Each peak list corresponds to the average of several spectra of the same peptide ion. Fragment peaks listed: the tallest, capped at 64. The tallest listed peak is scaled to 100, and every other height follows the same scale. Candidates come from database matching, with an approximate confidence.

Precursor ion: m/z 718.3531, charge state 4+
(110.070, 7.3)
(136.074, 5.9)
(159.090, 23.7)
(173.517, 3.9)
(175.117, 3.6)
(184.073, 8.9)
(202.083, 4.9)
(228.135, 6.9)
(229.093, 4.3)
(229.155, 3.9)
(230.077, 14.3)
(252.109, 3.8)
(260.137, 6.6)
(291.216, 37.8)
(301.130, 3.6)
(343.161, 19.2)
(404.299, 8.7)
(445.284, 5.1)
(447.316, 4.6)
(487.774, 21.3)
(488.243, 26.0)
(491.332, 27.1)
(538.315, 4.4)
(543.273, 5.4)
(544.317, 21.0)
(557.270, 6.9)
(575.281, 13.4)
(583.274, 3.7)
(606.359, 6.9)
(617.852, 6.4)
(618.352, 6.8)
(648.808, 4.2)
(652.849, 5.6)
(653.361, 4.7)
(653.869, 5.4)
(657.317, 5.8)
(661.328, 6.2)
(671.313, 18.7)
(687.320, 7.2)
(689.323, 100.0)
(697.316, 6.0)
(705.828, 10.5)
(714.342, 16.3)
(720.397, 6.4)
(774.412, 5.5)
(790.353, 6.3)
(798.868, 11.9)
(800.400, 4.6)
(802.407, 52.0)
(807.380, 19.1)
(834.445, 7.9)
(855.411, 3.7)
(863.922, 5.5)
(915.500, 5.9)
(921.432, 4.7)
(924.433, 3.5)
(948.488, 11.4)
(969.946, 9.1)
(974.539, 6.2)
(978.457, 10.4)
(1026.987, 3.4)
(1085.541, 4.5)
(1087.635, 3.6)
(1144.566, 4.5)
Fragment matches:
* 689.323 = b_5
* 802.407 = b_6
* 291.216 = y_1
* 491.332 = y_3
* 488.243 = b_3
* 159.090 = imm(W)
* 343.161 = int(LND)
* 807.380 = y_12^2+
* 671.313 = b_5-18
* 714.342 = y_11^2+
* 230.077 = int(ND)
* 575.281 = b_4
* 798.868 = y_12-17^2+
* 948.488 = y_7
* 705.828 = y_11-17^2+
* 978.457 = y_15^2+
* 969.946 = y_15-17^2+
* 184.073 = int(SN-18)
* 404.299 = y_2
* 834.445 = y_6
* 110.070 = imm(H)
* 606.359 = y_4
* 557.270 = b_4-18
* 228.135 = int(NI)
* 260.137 = b_1
* 720.397 = y_5
* 661.328 = a_5
* 915.500 = b_7
* 657.317 = y_10^2+
* 774.412 = a_6
* 863.922 = y_13^2+
* 543.273 = y_8^2+
* 202.083 = int(SN)
* 921.432 = y_14^2+
* 1085.541 = y_8
* 1144.566 = b_9
* 229.093 = int(NN)
* 648.808 = y_10-17^2+
* 252.109 = int(NH)
* 855.411 = y_13-17^2+
* 301.130 = int(WN)
Assignment: [iTRAQ4plex]-DIDSNILNDLWNNNHNNNDSIK[iTRAQ4plex]
Chance of being right: 99%
PTMs: an iTRAQ 4-plex tag on the N-terminus and an iTRAQ 4-plex tag on K22 | Calculated mass: 2869.3834 Da | Bonds covered: 19 of 21 | Order not fixed by the main ion series: I2-D3

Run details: The sample analysed here came from Plasmodium falciparum. Fragmentation: HCD.